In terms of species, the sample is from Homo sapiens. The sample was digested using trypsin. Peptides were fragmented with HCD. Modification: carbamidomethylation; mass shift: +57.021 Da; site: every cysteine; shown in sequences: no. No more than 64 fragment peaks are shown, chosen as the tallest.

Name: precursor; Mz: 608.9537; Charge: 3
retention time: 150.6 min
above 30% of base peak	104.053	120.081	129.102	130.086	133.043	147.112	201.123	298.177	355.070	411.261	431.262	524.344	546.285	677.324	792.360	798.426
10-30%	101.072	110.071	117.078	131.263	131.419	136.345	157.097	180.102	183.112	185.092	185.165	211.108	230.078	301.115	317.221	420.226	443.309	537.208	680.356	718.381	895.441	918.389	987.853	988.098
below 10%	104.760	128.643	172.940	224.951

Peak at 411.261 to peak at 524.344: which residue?
Here the gap is 113.083, a match for leucine or isoleucine (L/I) with its residue mass of 113.084.

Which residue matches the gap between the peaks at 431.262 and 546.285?
Observed 115.023, residue mass 115.027, matched to asparagine (N) with deamidation.

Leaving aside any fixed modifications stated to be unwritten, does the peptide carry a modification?
Yes, the peptide carries deamidation on N12.

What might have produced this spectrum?
1) SPLIIFSDCDMN[+0.9840]NAVK	very likely
2) SPLIIFSDCDMNN[+0.9840]AVK	long shot
Same sequence; the site is what is uncertain.

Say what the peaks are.
y1 +K 147.11, y3 +AV 317.22, y4 +N 431.26, y5 +N[+0.9840] 546.29, y6 +M 677.32, y7 +D 792.36, b2 +SP 185.09, b3 +L 298.18, b4 +I 411.26, b5 +I 524.34, y1-H2O 129.10, y1-NH3 130.09, a2 157.10, int. N[+0.9840]N 230.08, int. N[+0.9840]NA 301.12, imm M 104.05, imm F 120.08, imm C(cam) 133.04